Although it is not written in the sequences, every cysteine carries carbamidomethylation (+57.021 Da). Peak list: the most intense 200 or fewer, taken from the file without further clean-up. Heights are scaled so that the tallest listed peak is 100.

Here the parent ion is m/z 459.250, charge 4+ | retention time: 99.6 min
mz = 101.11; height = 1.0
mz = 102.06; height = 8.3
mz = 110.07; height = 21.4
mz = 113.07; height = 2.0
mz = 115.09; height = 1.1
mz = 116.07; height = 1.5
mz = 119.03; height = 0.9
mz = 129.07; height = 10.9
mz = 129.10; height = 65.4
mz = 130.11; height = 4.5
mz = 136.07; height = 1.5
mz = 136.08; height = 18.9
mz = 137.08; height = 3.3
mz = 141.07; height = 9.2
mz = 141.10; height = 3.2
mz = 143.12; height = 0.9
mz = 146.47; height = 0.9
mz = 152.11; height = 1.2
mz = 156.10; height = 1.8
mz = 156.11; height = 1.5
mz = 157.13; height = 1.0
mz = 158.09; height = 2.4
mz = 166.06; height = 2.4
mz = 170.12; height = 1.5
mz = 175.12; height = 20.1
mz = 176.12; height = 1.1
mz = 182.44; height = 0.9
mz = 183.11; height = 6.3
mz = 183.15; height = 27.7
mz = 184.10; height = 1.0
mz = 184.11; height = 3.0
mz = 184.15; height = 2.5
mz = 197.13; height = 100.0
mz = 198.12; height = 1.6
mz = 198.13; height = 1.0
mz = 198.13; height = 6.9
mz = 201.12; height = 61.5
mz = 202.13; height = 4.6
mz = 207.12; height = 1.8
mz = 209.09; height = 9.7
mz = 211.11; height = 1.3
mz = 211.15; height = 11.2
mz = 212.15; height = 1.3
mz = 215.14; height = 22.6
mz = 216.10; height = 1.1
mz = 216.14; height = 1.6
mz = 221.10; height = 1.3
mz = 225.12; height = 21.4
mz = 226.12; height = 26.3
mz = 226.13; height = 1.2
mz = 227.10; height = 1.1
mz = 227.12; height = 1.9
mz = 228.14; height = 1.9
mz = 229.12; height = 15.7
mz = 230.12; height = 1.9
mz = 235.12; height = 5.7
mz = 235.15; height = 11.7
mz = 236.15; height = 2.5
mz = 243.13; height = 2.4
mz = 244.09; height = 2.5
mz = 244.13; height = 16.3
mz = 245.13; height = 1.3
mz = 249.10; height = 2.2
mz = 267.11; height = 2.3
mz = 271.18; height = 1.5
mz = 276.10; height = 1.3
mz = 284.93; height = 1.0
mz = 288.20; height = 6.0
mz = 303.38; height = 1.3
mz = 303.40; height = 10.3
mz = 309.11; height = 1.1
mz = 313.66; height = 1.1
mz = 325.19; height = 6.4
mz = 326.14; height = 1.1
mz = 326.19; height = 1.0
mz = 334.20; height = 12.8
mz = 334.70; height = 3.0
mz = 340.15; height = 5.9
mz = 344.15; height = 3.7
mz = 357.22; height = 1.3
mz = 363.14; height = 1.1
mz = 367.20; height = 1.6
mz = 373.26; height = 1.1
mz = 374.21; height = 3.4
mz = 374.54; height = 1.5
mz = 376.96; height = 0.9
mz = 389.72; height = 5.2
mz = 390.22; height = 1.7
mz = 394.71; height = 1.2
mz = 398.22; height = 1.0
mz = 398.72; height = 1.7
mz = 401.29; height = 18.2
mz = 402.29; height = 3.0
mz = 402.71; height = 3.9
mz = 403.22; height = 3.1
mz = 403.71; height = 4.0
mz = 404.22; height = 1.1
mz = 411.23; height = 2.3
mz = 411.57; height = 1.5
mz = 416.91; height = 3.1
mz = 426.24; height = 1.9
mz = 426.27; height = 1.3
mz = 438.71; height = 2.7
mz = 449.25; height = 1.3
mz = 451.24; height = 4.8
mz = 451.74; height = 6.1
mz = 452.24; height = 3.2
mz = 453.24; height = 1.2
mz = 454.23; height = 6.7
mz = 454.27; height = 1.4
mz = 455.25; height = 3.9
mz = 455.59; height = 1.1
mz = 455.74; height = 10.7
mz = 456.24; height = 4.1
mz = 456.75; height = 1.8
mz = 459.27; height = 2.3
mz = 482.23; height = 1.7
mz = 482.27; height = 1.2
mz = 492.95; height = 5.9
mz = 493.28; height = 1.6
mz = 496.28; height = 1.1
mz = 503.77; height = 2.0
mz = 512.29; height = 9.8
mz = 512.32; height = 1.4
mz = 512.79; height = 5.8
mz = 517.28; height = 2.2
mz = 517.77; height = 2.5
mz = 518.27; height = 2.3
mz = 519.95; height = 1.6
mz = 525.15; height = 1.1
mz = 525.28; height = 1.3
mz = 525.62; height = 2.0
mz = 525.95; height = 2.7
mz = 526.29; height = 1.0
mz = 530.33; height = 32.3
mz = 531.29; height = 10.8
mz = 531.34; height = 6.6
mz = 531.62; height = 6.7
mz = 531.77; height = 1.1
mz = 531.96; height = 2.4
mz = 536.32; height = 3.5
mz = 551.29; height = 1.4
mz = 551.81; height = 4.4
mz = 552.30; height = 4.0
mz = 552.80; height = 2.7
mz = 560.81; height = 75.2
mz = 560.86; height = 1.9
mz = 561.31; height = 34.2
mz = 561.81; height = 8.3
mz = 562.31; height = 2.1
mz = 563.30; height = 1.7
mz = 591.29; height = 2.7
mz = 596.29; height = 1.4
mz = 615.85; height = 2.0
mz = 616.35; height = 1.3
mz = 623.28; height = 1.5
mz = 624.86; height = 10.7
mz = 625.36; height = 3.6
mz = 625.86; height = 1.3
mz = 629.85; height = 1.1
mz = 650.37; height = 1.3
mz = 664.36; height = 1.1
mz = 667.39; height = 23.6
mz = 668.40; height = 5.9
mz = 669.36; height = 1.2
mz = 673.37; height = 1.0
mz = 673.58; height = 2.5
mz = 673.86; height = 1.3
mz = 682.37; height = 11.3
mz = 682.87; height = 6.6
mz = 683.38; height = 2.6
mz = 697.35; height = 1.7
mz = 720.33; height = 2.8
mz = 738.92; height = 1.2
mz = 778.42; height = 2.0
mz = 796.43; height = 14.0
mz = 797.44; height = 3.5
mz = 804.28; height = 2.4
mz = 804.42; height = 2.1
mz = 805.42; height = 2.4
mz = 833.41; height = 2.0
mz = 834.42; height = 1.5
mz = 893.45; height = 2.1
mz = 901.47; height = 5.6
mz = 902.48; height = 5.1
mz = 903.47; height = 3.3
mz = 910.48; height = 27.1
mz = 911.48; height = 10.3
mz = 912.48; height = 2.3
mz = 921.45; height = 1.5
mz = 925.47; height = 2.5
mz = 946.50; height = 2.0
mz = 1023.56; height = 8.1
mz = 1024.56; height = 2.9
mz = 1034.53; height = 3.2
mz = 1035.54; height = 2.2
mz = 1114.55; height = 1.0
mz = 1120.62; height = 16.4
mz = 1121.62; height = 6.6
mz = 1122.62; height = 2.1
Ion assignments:
101.11: imm. K
102.06: a(1)
110.07: imm. H
158.09: y(1)-NH3
175.12: y(1)
176.12: y(1) isotope
183.15: int(PL-CO)
184.15: int(PL-CO) isotope
201.12: int(LD-CO)
202.13: int(LD-CO) isotope
211.15: int(PL)
212.15: int(PL) isotope
215.14: a(2)
216.10: int(NE-CO)
216.14: a(2) isotope
225.12: b(2)-H2O
226.13: b(2)-H2O isotope
228.14: int(LN)
229.12: int(LD)
230.12: int(LD) isotope
243.13: b(2)
244.09: int(NE)
244.13: int(DK)
245.13: int(DK) isotope
249.10: int(EH-H2O)
267.11: int(EH)
271.18: y(2)-NH3
288.20: y(2)
325.19: int(PLN)
326.19: int(PLN) isotope
334.20: y(5)++
334.70: y(5)++ isotope
340.15: b(3)-H2O
344.15: int(DLD)
357.22: int(LDK)
374.21: y(9)+++
374.54: y(9)+++ isotope
389.72: y(6)-H2O++
390.22: y(6)-H2O++ isotope
398.72: y(6)++
401.29: y(3)
402.29: y(3) isotope
416.91: y(10)+++
453.24: b(4)-H2O
454.23: int(PLNE)
454.27: int(LDKP)
455.25: y(11)+++
455.59: y(11)+++ isotope
455.74: y(7)++
456.24: y(7)++ isotope
456.75: y(7)++ 2nd isotope
492.95: y(12)+++
493.28: int(HELI)
503.77: y(8)-NH3++
512.29: y(8)++
512.32: y(4)-H2O
512.79: y(8)++ isotope
530.33: y(4)
531.29: y(13)+++
531.34: y(4) isotope
531.62: y(13)+++ isotope
531.96: y(13)+++ 2nd isotope
551.81: y(9)-H2O++
552.30: y(9)-NH3++
552.80: y(9)-NH3++ isotope
560.81: y(9)++
561.31: y(9)++ isotope
561.81: y(9)++ 2nd isotope
562.31: y(9)++ 3rd isotope
591.29: int(PLNEH)
615.85: y(10)-H2O++
616.35: y(10)-H2O++ isotope
624.86: y(10)++
625.36: y(10)++ isotope
625.86: y(10)++ 2nd isotope
650.37: y(5)-NH3
667.39: y(5)
668.40: y(5) isotope
673.37: y(11)-H2O++
673.86: y(11)-NH3++
682.37: y(11)++
682.87: y(11)++ isotope
683.38: y(11)++ 2nd isotope
720.33: int(PLNEHE)
738.92: y(12)++
778.42: y(6)-H2O
796.43: y(6)
797.44: y(6) isotope
893.45: y(7)-NH3
910.48: y(7)
911.48: y(7) isotope
912.48: y(7) 2nd isotope
1023.56: y(8)
1024.56: y(8) isotope
1120.62: y(9)
1121.62: y(9) isotope
1122.62: y(9) 2nd isotope
Ranked matches:
#1 ELDLDKPLNEHELIR, 0.99
Monoisotopic mass: 1832.9632 Da; Backbone bonds with an ion: 13 of 14; Protein's organism: Drosophila melanogaster; Precursor neutral mass: 1832.971 Da
Likely interfering peptide: VYPLPHMYVVR, 3+, precursor 458.59. Ions: y(3) 373.26, y(4) 536.32, y(6) 804.42, y(7) 901.47

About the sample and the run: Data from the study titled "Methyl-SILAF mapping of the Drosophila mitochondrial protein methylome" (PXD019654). Species of origin: Drosophila melanogaster. Proteins were subjected to digestion with trypsin. Fragmentation was carried out by HCD.